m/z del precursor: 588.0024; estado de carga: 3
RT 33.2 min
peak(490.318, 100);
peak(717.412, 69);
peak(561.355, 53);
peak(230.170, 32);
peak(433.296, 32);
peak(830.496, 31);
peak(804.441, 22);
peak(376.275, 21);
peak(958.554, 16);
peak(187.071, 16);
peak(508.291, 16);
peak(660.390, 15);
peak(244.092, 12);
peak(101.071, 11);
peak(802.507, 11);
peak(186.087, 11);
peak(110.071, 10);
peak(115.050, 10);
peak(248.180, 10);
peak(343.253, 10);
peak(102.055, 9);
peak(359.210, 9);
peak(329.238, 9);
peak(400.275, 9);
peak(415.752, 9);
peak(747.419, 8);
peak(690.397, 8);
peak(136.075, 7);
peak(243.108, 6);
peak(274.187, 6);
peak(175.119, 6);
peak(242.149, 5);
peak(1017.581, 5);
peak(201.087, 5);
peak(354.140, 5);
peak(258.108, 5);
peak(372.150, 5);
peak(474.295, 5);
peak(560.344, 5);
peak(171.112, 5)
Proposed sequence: [TMT6plex]-IGPYGLQGGEAGGK[TMT6plex] (99%)
Modifications: a TMT 6/10/11-plex tag on the N-terminus and a TMT 6/10/11-plex tag on K14
Molecular formula: C73[13C]8H130N18[15N]2O23
Theoretical neutral mass: 1760.9827 Da
Precursor mass error: +1.5 ppm
Explained intensity: 85%
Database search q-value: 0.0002
Order not fixed by the main ion series: P3-Y4
Assignments: 101.071: imm Q; 102.055: imm E; 115.050: internal GG; 136.075: imm Y; 171.112: internal GL; 186.087: internal QG; 187.071: internal GE; 201.087: internal EA; 230.170: cleaved tag; 242.149: internal LQ; 243.108: internal QGG; 244.092: internal GGE; 258.108: internal GEA; 343.253: b1; 372.150: internal QGGE; 376.275: y1; 400.275: b2; 433.296: y2; 490.318: y3; 561.355: y4; 660.390: b4; 690.397: y5; 717.412: b5; 747.419: y6; 802.507: a6; 804.441: y7; 830.496: b6; 958.554: b7

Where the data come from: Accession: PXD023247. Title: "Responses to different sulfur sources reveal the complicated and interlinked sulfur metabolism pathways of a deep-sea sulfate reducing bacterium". organism=Oceanidesulfovibrio marinus. Conditions of this sample: run type: fraction series; strain: CS1; material: cells. The digesting enzyme was trypsin. For these measurements the instrument was Q Exactive Plus and fragmentation was done by HCD.